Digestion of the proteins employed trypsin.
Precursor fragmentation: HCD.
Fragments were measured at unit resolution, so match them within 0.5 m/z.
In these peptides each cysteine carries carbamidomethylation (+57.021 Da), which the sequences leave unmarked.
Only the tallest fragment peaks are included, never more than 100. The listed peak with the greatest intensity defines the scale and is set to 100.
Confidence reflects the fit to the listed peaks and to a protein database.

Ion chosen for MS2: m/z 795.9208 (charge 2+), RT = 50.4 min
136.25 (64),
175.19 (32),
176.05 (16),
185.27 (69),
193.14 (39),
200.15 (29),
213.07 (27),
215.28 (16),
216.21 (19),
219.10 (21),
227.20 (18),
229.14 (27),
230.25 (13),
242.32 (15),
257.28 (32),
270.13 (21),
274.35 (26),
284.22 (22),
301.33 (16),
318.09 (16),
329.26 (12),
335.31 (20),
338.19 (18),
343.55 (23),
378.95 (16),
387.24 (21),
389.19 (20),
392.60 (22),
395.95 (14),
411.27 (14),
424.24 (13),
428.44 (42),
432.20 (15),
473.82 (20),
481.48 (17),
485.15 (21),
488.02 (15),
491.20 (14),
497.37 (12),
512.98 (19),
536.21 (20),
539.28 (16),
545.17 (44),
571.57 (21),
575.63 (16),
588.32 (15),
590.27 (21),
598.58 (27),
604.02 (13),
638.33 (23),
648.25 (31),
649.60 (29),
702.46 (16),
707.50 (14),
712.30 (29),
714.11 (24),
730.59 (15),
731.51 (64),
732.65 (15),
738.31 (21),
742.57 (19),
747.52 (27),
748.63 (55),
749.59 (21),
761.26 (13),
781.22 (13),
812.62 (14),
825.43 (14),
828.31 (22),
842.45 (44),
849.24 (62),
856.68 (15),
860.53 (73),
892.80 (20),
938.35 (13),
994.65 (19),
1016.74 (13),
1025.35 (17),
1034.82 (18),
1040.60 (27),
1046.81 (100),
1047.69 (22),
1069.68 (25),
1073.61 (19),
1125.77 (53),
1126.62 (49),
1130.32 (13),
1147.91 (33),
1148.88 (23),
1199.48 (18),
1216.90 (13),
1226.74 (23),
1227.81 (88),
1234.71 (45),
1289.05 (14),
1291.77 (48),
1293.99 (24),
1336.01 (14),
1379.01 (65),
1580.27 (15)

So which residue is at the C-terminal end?
R = arginine.

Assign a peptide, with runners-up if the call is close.
IVSGSTGEEGTVSIVR
How sure: near certain, 99%
Could also be: none found

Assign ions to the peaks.
175.19 → y1
274.35 → y2
387.24 → y3
1046.81 → y10
1234.71 → y12
1291.77 → y13
257.28 → y2-NH3
185.27 → a2
329.26 → a4
731.51 → y7 or b8
860.53 → y8 or b9
1047.69 → y10 iso1

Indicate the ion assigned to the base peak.
For m/z 1046.81, the assignment is y10: the last 10 residues (GEEGTVSIVR), charge 1+.

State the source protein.
Lipoprotein (DR_1180, Q9RV50), residues 31 to 46.

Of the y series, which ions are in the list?
y1, y2, y3, y10, y12 and y13.